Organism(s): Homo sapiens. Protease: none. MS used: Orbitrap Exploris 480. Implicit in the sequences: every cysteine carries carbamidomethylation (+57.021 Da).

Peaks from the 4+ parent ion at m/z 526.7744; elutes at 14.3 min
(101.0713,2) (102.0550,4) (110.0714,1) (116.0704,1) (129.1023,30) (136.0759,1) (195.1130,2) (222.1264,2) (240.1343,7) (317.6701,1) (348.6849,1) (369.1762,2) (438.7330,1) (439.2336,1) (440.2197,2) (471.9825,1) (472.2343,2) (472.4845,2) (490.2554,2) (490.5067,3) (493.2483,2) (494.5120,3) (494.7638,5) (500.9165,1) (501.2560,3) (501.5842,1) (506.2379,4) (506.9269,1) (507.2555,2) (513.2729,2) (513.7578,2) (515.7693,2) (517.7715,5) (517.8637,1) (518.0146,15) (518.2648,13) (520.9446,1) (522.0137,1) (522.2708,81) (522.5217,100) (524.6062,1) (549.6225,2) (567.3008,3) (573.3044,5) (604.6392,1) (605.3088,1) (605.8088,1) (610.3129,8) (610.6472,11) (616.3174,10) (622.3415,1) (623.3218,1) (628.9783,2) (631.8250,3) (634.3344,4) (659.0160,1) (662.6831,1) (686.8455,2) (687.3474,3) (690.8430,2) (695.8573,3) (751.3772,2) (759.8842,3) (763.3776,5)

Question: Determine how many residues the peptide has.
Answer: Residues: 17.

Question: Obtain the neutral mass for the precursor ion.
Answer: Take the m/z, subtract 1.00728, multiply what remains by 4, and you get 2103.068 Da.

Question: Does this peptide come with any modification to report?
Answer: Modifications to report: none.

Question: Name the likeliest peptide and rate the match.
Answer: EKEAKQQEEKIEKMRAE
Reliability: confident, 99%

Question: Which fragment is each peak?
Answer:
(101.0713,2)[immonium Q] (102.0550,4)[a1] (110.0714,1)[?] (116.0704,1)[?] (129.1023,30)[?] (136.0759,1)[?] (195.1130,2)[?] (222.1264,2)[?] (240.1343,7)[b2-H2O] (317.6701,1)[y5++] (348.6849,1)[b6-H2O++] (369.1762,2)[b3-H2O] (438.7330,1)[y7++] (439.2336,1)[y7++ 13C] (440.2197,2)[b4-H2O] (471.9825,1)[?] (472.2343,2)[?] (472.4845,2)[?] (490.2554,2)[?] (490.5067,3)[?] (493.2483,2)[?] (494.5120,3)[y16++++] (494.7638,5)[y16++++ 13C] (500.9165,1)[?] (501.2560,3)[?] (501.5842,1)[?] (506.2379,4)[y4] (506.9269,1)[y12+++] (507.2555,2)[?] (513.2729,2)[?] (513.7578,2)[?] (515.7693,2)[?] (517.7715,5)[?] (517.8637,1)[?] (518.0146,15)[?] (518.2648,13)[?] (520.9446,1)[?] (522.0137,1)[?] (522.2708,81)[p-H2O++++] (522.5217,100)[p-NH3++++] (524.6062,1)[?] (549.6225,2)[y13+++] (567.3008,3)[y9++] (573.3044,5)[y14+++] (604.6392,1)[?] (605.3088,1)[?] (605.8088,1)[b10-H2O++] (610.3129,8)[?] (610.6472,11)[?] (616.3174,10)[y15+++] (622.3415,1)[?] (623.3218,1)[y10-NH3++] (628.9783,2)[?] (631.8250,3)[y10++] (634.3344,4)[y5] (659.0160,1)[y16+++] (662.6831,1)[?] (686.8455,2)[y11-H2O++] (687.3474,3)[y11-NH3++] (690.8430,2)[?] (695.8573,3)[y11++] (751.3772,2)[y12-NH3++] (759.8842,3)[y12++] (763.3776,5)[y6]